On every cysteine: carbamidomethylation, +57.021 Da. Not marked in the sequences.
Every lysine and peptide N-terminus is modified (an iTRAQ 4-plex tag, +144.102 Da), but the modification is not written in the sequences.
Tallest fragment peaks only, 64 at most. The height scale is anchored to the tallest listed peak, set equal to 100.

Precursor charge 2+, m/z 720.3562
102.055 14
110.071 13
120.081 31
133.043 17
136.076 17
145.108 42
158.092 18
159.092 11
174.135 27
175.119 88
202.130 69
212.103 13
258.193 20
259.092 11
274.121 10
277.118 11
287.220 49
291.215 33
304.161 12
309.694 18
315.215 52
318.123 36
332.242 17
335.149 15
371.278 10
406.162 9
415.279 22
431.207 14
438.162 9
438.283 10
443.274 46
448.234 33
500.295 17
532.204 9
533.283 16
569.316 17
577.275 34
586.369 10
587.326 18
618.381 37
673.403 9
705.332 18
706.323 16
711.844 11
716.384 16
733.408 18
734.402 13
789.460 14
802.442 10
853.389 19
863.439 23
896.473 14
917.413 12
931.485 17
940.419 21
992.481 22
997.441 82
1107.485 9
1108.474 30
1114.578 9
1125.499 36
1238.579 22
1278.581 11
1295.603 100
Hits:
  GLQGSFEELCR	high
Mods: only the fixed ones | Monoisotopic mass: 1438.6996 Da | Bonds covered: 10 of 10 | Protein: Long-chain-fatty-acid--CoA ligase 1 (Acsl1, P41216) | Position in protein: 617-627 | Order not fixed by the main ion series: none
Ions assigned: 102.055 imm. E; 120.081 imm. F; 133.043 imm. C(cam); 145.108 whole tag; 158.092 y1-NH3; 174.135 a1; 175.119 y1; 202.130 b1; 259.092 int(EE); 274.121 int(LC); 277.118 int(FE); 287.220 a2; 315.215 b2; 318.123 y2-NH3; 335.149 y2; 406.162 int(FEE); 415.279 a3; 431.207 y3-NH3; 443.274 b3; 448.234 y3; 500.295 b4; 532.204 int(EELC); 569.316 b5-H2O; 577.275 y4; 587.326 b5; 706.323 y5; 711.844 p-NH3²⁺; 716.384 b6-H2O; 734.402 b6; 853.389 y6; 863.439 b7; 940.419 y7; 992.481 b8; 997.441 y8; 1107.485 y9-H2O; 1108.474 y9-NH3; 1125.499 y9; 1238.579 y10

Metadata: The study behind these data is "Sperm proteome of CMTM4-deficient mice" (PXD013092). This sample is of Mus musculus origin. Digestion was done with trypsin. Run on Q Exactive.